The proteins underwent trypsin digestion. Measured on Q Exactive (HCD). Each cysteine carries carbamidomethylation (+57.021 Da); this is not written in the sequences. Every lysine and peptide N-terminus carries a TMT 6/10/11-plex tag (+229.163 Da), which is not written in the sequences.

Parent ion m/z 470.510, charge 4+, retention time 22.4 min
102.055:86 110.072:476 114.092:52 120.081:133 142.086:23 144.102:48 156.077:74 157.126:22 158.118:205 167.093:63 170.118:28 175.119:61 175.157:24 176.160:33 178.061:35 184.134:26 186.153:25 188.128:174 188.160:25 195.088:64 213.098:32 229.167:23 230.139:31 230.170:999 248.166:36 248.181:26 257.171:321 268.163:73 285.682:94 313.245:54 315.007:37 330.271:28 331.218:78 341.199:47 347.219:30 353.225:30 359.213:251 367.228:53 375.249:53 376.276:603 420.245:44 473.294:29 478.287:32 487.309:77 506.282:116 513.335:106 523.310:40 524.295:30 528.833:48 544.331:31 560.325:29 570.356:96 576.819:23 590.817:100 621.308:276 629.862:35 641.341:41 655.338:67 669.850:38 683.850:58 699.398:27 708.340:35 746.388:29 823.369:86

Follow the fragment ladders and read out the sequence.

The neutral mass calculated from the precursor m/z 470.510 and charge 4+ is 1878.011 Da.

Start at 19.018 (water plus a proton) and follow the y series from the C-terminus:
y1 376.276: +357.258 = K(+229.16)
y2 513.335: +137.059 = H
y3 570.356: +57.021 = G
y4 699.398: +129.042 = E
Remaining mass between the last y ion and MH+: 1179.62 = a gap that this step does not resolve

In the b series, reading runs from the N-terminus and begins at a proton (1.007):
b1 359.213: +358.206 = E with the terminal +229.16
b2 506.282: +147.069 = F
b3 621.308: +115.026 = possibly D
b4 708.340: +87.032 = S
b5 823.369: +115.029 = D

Given the precursor mass, the b ion at 823.369 and the y ion at 699.398 break bonds that are 357.26 apart: K(+229.16)

Sequence with mass gaps: EF[gap 115.026]SDKEGHK.

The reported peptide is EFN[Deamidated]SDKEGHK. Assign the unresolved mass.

Gap 115.026 -> N[Deamidated] (115.027)
Its calculated mass is 1878.009 Da, and the precursor gives 1878.011.

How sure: 0.99
Peak labels: 376.276 [y1]; 513.335 [y2]; 257.171 [y2(2+)]; 570.356 [y3]; 285.682 [y3(2+)]; 699.398 [y4]; 528.833 [y5(2+)]; 629.862 [y7(2+)]; 420.245 [y7(3+)]; 359.213 [b1]; 506.282 [b2]; 621.308 [b3]; 708.340 [b4]; 823.369 [b5]; 590.817 [b6(2+)]; 655.338 [b7(2+)]; 683.850 [b8(2+)]; 341.199 [y4-H2O(2+)]; 331.218 [a1]; 478.287 [a2]; 167.093 [int(GH-CO)]; 195.088 [int(GH)]; 473.294 [int(DK)]; 487.309 [int(KE)]; 544.331 [int(KEG)]; 560.325 [int(SDK)]; 102.055 [E immonium]; 110.072 [H immonium]; 120.081 [F immonium]; 230.170 [cleaved tag]